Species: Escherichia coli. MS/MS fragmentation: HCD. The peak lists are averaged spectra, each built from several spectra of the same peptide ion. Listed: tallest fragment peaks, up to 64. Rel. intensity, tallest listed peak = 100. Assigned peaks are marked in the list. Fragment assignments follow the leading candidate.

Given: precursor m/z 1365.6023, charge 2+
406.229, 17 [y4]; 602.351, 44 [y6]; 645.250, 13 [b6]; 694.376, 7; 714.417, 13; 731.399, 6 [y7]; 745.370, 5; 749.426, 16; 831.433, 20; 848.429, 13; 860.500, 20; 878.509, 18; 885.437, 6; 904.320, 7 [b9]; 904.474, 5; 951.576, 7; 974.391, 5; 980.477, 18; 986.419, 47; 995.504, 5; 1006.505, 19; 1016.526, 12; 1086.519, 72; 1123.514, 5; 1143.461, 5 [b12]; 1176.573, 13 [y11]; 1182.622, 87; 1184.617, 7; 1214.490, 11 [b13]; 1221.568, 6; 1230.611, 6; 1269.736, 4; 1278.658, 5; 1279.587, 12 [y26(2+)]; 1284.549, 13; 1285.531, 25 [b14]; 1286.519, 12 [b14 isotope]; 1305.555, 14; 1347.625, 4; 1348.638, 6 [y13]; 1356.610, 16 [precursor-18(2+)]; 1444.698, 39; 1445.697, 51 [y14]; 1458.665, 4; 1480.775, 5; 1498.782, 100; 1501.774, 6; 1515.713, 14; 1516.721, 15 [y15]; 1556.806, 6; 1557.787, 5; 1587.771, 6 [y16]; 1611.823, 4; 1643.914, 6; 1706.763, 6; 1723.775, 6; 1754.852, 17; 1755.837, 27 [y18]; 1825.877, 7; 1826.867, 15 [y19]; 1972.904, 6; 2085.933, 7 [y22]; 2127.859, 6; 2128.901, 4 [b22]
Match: GDDNKN[Deamidated]SGDAPAAAPGN[Deamidated]NETTEPVGTTK (confidence 0.45); GDDN[Deamidated]KNSGDAPAAAPGN[Deamidated]NETTEPVGTTK (confidence 0.40)
Positional isomers that this scan does not fully resolve.
Organism: Escherichia coli